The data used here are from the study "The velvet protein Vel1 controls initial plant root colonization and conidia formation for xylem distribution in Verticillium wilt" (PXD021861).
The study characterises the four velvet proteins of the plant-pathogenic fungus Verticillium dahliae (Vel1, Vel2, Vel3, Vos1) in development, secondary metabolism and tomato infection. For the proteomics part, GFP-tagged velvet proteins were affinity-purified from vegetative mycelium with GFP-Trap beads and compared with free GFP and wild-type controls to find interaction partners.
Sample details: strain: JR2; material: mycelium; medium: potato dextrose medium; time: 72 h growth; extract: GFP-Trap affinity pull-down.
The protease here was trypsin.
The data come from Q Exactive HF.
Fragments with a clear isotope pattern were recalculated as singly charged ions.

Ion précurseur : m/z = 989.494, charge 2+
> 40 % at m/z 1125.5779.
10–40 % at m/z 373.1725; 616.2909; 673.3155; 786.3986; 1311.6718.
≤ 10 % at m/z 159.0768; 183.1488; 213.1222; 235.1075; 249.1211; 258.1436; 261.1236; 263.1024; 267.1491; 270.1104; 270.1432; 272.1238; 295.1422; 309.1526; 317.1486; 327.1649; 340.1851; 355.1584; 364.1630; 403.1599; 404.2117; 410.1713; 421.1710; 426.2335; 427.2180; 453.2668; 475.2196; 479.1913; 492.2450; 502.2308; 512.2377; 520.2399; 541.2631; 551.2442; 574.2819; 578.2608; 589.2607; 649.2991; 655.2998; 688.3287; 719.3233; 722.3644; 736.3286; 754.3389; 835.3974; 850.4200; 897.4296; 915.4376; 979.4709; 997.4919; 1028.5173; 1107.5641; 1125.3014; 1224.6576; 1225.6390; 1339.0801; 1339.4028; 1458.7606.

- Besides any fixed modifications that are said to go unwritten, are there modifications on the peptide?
  Yes. Modification entry: deamidation on N15.

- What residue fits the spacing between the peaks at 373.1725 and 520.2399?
  A difference of 147.0674 is observed; it matches phenylalanine (F), residue mass 147.0684.

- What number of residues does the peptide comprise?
  It contains 19 residues.

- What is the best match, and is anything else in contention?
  {"TGVDFFSVPIELGPN(deam)GAEK": "almost certain, 98%"}

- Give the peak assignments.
  y11 (1125.5779), y7 (673.3155), y13 (1311.6718), b4 (373.1725), y8 (786.3986), y6 (616.2909), y14 (1458.7606), y4 (404.2117), y12 (1224.6576), y9 (915.4376), internal DF (263.1024), b5 (520.2399), b3 (258.1436), y11-H2O (1107.5641), b5-H2O (502.2308), internal PIE (340.1851), internal FS (235.1075), internal GVD (272.1238), b4-H2O (355.1584), b2 (159.0768), a5 (492.2450), b6-H2O (649.2991), b7-H2O (736.3286), internal FF (295.1422), internal PIEL (453.2668), b8-H2O (835.3974), internal FF-CO (267.1491), y7-H2O (655.2998), y9-H2O (897.4296), internal GPN(deam) (270.1104), y10 (1028.5173), internal DFF (410.1713), b7 (754.3389)

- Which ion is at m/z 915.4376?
  m/z 915.4376, ion y9, the last 9 residues (ELGPNGAEK), charge 1+.

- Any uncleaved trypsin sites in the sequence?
  Missed sites: 0.

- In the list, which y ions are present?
  y4, y6, y7, y8, y9, y10, y11, y12, y13 and y14.

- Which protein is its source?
  Malate dehydrogenase (VDGE_06317, A0A444RRG8), residues 330 to 348; number of other genes with the same peptide: 1.